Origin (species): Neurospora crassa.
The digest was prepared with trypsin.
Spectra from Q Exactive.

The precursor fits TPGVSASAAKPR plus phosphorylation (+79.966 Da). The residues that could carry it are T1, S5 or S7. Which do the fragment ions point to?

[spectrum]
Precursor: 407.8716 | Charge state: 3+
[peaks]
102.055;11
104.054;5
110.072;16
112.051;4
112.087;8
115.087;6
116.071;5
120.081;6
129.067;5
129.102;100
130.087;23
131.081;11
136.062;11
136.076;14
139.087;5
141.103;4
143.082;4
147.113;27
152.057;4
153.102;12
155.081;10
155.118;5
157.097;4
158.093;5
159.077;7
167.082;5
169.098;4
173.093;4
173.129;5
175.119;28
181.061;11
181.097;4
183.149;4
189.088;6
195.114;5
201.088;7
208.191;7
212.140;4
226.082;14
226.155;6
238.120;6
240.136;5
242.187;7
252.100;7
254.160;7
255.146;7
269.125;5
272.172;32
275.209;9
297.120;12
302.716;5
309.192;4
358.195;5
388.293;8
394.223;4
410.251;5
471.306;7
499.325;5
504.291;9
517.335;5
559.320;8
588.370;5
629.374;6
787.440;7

y8(2+) at 394.223 and y8 at 787.440 can be explained by T1 but not by S5. Ion(s) y8(2+) at 394.223, y6 at 629.374 and y8 at 787.440: match for T1, no match for S7. Position of the modification: T1. Written out: T(+79.97)PGVSASAAKPR.

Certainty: 99%
Labelled peaks:
| m/z | ion |
|---|---|
| 175.119 | y1 |
| 272.172 | y2 |
| 471.306 | y4 |
| 629.374 | y6 |
| 787.440 | y8 |
| 394.223 | y8(2+) |
| 158.093 | y1-NH3 |
| 254.160 | y2-H2O |
| 255.146 | y2-NH3 |
| 181.097 | b2-H3PO4 |
| 238.120 | b3-H3PO4 |
| 112.087 | imm. R-NH3 |